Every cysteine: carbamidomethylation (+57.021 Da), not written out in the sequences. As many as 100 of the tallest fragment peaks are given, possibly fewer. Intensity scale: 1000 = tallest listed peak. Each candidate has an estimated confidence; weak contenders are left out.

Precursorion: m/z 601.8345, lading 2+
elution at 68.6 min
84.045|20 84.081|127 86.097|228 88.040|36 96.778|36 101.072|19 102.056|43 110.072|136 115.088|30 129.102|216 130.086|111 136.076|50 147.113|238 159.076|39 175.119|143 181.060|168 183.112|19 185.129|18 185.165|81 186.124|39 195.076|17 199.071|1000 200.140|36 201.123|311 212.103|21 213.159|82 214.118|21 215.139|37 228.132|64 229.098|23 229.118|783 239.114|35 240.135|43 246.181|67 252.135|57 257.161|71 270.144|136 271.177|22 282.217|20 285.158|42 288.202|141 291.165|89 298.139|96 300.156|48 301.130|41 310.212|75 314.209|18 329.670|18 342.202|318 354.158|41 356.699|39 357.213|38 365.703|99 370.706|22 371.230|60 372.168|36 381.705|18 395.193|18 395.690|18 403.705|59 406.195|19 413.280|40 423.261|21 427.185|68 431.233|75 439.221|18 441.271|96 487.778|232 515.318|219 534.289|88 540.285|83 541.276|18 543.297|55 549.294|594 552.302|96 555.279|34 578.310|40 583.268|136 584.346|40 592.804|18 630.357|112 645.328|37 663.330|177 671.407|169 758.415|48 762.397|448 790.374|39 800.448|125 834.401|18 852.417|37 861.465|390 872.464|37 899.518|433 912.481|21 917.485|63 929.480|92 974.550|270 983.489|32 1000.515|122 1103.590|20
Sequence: VEIVVEKDGSK (99%)
Formula: C52H91N13O19; Calculated monoisotopic mass: 1201.6554 Da; Mass error: -0.8 ppm; Bond coverage: 9 of 10; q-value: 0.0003; Precursor neutral mass: 1201.654 Da
Peaks accounted for: {"84.045": "E-H2O immonium", "84.081": "K-NH3 immonium", "86.097": "L/I immonium", "88.040": "D immonium", "102.056": "E immonium", "129.102": "y1-H2O", "130.086": "y1-NH3", "147.113": "y1", "201.123": "a2", "229.118": "b2", "291.165": "y3", "314.209": "a3", "342.202": "b3", "357.213": "internal-VEK", "381.705": "y7++", "406.195": "y4", "423.261": "b4-H2O", "431.233": "y8++", "441.271": "b4", "487.778": "y9++", "534.289": "y5", "543.297": "y10-H2O++", "552.302": "y10++", "663.330": "y6", "762.397": "y7", "861.465": "y8", "974.550": "y9", "1103.590": "y10"}

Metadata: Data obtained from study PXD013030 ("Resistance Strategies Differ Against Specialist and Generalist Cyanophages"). Sample details: organism: Synechococcus; treatment: cyanophage infection. Protein digestion was performed with trypsin. Spectra from Q Exactive, fragmentation method HCD.